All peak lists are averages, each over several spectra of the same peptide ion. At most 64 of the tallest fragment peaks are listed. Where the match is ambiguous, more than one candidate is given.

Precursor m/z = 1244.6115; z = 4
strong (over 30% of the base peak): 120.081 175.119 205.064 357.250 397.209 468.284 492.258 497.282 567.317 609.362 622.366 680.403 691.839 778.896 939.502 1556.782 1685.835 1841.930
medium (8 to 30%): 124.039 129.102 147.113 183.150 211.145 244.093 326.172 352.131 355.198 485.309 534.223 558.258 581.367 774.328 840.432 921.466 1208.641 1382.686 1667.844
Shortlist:
1. LPDAVIAC(cam)VGGGSNAIGM(ox)FADFINETDVGLIGVEPGGHGIETGEHGAPLK (probable)
PTMs: carbamidomethylation on C8 and oxidation on M18
Formula: C217H340N58O72S2
Backbone bonds with an ion: 16 of 49
Order not fixed by the main ion series: L1-P2, V5-I6, G10-A15, I16-I31, G32-V33, P35-H38, G39-E44, G46-A47, P48-L49
Peak annotations: Imm-F at 120.081; y1-H2O+ at 129.102; y1+ at 147.113; a2+ at 183.150; internal GM(ox) at 205.064; b2+ at 211.145; internal NE at 244.093; b3+ at 326.172; internal GM(ox)F at 352.131; y3+ at 357.250; b4+ at 397.209; y5-NH3+ at 468.284; y5+ at 485.309; internal PDAVIA at 567.317; a6+ at 581.367; b6+ at 609.362; y6+ at 622.366; b7+ at 680.403; y16++ at 778.896; b8+ at 840.432; y19++ at 921.466; b9+ at 939.502; y12+ at 1208.641; b15+ at 1382.686; y16+ at 1556.782; y17-H2O+ at 1667.844; y17+ at 1685.835; y19+ at 1841.930

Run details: The sample originates from Escherichia coli. The data were collected using HCD fragmentation.